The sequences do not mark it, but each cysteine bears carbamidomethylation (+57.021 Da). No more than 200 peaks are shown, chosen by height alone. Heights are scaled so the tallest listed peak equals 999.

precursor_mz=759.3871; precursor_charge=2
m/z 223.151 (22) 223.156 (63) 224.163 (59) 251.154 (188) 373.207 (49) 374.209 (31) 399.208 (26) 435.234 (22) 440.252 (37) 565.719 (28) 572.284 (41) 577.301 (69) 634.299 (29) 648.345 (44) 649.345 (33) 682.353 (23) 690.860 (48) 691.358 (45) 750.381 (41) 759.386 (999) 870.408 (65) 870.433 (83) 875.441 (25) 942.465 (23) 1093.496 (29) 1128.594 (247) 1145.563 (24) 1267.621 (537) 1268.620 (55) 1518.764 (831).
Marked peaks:
373.207	y3+ +PEK
870.408	y8+
1267.621	y13+
634.299	y13++
690.860	y14++ +L
251.154	b2+ +HL
435.234	b4+ +PS
577.301	b6+ +AA
648.345	b7+ +A
1145.563	b12+
682.353	y14-NH3++
223.156	a2+
750.381	precursor-H2O++
759.386	precursor++
649.345	b7+ iso1
691.358	y14++ iso1
1268.620	y13+ iso1
Leading candidate: HLPSAAAPAEAEPEK
Confidence in the match: probable, 90%
Modifications: none | Theoretical neutral mass: 1516.7522 Da | Mass error: +4.9 ppm | Cleavages seen: 6 of 14 | Observed mass: 1516.760 Da

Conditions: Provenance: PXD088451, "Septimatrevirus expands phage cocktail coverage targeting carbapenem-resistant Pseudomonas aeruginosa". Proteolytic enzyme: trypsin. Data acquired on timsTOF HT.